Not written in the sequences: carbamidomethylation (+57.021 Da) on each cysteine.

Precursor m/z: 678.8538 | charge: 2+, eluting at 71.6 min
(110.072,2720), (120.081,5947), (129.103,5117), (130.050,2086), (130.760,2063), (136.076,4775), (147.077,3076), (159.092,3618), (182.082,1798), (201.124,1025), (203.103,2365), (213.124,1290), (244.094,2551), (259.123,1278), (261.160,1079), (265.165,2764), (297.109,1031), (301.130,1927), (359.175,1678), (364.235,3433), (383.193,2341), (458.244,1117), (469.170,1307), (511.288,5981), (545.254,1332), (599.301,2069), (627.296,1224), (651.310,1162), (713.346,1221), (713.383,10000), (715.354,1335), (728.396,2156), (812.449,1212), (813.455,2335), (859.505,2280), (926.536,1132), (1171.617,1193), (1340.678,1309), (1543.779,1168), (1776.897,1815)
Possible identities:
#1 WGGMLVPIGDKPS, fairly high, 90%
PTMs: none
Molecular formula: C62H97N15O17S
Calculated mass: 1355.6908 Da
Precursor error: +1.7 ppm
Share of listed intensity explained: 34%
Cleavages seen: 4 of 12
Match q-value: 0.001
Source protein: Sorting and assembly machinery component 50 homolog (SAMM50, Q9Y512)
Location: 319-331
Measured neutral mass: 1355.693 Da
Fragment annotation: {"203.103": "y2", "713.383": "y7", "812.449": "y8", "301.130": "b3", "545.254": "b5", "599.301": "y6-NH3", "359.175": "internal-GGML", "383.193": "internal-PIGD", "511.288": "internal-PIGDK", "159.092": "immonium W"}

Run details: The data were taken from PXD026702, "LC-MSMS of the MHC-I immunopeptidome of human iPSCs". Organism: Homo sapiens. Experimental condition: strain: Fibro-iPSC; material: cells; treatment: untreated; extract: MHC class I immunoprecipitation (W6/32). There was no protease digestion in this experiment. These spectra were measured on Q Exactive HF.